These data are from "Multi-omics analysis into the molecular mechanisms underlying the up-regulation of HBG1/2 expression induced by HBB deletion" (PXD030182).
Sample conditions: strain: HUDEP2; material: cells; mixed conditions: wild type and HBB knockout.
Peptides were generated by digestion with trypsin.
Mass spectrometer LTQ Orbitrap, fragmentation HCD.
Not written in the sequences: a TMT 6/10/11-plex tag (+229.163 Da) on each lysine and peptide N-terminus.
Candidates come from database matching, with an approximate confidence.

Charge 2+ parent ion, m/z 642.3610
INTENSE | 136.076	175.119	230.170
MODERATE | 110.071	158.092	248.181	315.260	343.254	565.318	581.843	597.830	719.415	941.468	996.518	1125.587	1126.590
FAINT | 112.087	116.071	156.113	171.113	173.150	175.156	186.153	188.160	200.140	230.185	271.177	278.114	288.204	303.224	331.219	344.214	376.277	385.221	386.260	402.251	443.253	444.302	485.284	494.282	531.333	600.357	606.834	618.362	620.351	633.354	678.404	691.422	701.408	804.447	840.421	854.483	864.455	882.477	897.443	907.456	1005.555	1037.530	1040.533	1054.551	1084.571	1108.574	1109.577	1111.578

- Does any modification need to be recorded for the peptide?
  Modifications to report: none.

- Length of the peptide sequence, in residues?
  9 residues in total.

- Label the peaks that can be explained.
  175.119,y1
288.204,y2
840.421,y7
941.468,y8
343.254,b1
444.302,b2
531.333,b3
618.362,b4
719.415,b5
882.477,b6
996.518,b7
158.092,y1-NH3
271.177,y2-NH3
385.221,y3-NH3
600.357,b4-H2O
701.408,b5-H2O
315.260,a1
691.422,a5
854.483,a6
633.354,precursor-H2O++
278.114,int. YN
112.087,immonium R-NH3
136.076,immonium Y
230.170,cleaved tag

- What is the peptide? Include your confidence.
  1) LTSSTYNLR: 0.99

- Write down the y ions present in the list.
  y1, y2, y7 and y8.

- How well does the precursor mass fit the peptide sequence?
  The theoretical m/z is 642.3615, which gives an error of -0.7 ppm.

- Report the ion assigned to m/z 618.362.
  The peak at m/z 618.362 is assigned to b4, which represents the first 4 residues (LTSS), charge 1+.

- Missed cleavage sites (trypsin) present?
  Zero missed sites.